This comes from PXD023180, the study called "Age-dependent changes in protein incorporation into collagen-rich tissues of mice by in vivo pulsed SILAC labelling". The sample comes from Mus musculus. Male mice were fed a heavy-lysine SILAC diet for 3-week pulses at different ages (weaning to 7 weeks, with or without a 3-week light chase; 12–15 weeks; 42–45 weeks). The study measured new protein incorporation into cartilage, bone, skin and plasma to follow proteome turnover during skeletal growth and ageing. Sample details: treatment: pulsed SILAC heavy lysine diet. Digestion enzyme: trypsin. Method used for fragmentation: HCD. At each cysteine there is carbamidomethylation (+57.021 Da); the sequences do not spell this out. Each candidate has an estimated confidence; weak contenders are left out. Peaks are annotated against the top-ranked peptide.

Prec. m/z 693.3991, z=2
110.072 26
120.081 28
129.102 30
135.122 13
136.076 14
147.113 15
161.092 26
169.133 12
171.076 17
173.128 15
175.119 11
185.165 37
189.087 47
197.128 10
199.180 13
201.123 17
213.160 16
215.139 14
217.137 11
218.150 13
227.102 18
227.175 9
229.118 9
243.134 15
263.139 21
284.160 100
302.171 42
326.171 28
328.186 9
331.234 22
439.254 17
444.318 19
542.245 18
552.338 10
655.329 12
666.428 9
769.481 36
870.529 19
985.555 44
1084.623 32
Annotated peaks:
284.160: b3-H2O
189.087: b2
985.555: y9
302.171: b3
185.165: IV-CO internal
769.481: y7
1084.623: y10
129.102: y1-H2O
326.171: PEV internal
161.092: a2
331.234: y3
870.529: y8
444.318: y4
227.102: PE internal
201.123: y2-NH3
439.254: PEVI internal
171.076: b2-H2O
213.160: IV internal
147.113: y1
218.150: y2
199.180: IL-CO internal
552.338: PEVIL internal
229.118: EV internal
328.186: IVD internal
227.175: IL internal
Proposed sequence: TSIVDTPEVILAK - firm
Modifications: none; Formula: C62H108N14O21; Error: +1.7 ppm; Bond coverage: 9 of 12; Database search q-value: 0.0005; Protein match: Nebulin (Neb, A0A571BF58); Taxon: Mus musculus; Termini: one end was not made by the enzyme; Order not fixed by the main ion series: T1-S2, P7-V9